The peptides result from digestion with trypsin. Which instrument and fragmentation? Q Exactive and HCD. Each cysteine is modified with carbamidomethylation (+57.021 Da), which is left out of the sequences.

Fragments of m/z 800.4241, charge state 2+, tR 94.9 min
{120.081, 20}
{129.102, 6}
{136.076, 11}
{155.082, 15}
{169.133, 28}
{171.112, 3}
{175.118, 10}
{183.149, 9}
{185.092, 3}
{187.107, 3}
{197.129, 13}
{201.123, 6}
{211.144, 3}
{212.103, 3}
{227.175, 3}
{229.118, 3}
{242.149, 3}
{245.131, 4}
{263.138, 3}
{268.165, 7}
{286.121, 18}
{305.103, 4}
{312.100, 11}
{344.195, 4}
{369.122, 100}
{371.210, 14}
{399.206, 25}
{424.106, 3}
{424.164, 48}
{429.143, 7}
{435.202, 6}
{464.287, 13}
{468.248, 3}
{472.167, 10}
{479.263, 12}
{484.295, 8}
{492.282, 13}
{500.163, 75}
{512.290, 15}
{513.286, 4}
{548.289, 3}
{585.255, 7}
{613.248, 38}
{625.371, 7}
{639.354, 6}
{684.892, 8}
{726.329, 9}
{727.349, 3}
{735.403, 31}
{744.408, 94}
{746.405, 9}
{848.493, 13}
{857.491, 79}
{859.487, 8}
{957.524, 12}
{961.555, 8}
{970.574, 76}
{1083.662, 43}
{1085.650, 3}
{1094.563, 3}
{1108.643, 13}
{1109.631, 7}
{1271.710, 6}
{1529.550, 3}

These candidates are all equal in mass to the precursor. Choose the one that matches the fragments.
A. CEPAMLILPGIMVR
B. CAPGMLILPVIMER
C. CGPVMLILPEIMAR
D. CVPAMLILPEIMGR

Pick B, CAPGMLILPVIMER. b and y ions matched: 1 for A, 9 for B, 1 for C and 1 for D.

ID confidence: 99%
Fragment assignments:
mz,ion
175.118,y1
286.121,int(PGM)
399.206,int(PGML)
435.202,y3
512.290,int(PGMLI)
548.289,y4
625.371,int(PGMLIL)
684.892,y12++
744.408,y6
857.491,y7
970.574,y8
1083.662,y9
1271.710,y11